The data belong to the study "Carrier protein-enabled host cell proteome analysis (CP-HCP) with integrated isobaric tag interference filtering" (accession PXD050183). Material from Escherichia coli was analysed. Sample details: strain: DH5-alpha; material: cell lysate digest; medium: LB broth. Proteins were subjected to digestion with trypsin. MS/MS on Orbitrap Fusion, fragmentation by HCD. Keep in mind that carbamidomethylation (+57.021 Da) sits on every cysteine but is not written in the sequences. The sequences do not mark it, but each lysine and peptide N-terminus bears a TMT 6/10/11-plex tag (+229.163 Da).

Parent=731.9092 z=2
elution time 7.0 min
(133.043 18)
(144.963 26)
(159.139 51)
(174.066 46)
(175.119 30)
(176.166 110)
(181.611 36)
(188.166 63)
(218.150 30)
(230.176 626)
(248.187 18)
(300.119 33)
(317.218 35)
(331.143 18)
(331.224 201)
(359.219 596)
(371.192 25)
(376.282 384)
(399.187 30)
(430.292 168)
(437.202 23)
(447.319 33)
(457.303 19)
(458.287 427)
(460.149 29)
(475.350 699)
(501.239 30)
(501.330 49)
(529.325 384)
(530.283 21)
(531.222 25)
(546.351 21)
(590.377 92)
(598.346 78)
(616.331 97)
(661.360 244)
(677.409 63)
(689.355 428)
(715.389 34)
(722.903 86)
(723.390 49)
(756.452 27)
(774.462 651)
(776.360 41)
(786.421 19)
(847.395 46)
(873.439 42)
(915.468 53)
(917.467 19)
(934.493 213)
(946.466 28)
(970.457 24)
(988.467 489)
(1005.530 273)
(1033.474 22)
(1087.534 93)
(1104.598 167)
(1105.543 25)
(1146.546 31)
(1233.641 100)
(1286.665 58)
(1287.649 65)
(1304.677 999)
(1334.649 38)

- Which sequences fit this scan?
  EVACPSDVK
Conf.: 99%
Lower-ranked matches: -

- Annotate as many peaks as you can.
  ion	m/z
imm. C(cam)	133.043
a1+	331.224
b1+	359.219
y1+	376.282
a2+	430.292
b2+	458.287
y2+	475.350
a3+	501.330
b3+	529.325
y3+	590.377
a4+	661.360
y4+	677.409
b4+	689.355
precursor-H2O++	722.903
precursor-NH3++	723.390
y5-H2O+	756.452
y5+	774.462
b5+	786.421
b6+	873.439
y6-NH3+	917.467
y6+	934.493
b7-H2O+	970.457
b7+	988.467
y7+	1005.530
b8+	1087.534
y8+	1104.598

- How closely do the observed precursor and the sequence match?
  We calculate m/z 731.9024, so the error is +9.2 ppm.

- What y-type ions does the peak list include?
  y1, y2, y3, y4, y5, y6, y7 and y8.

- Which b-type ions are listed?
  b1, b2, b3, b4, b5, b6, b7 and b8.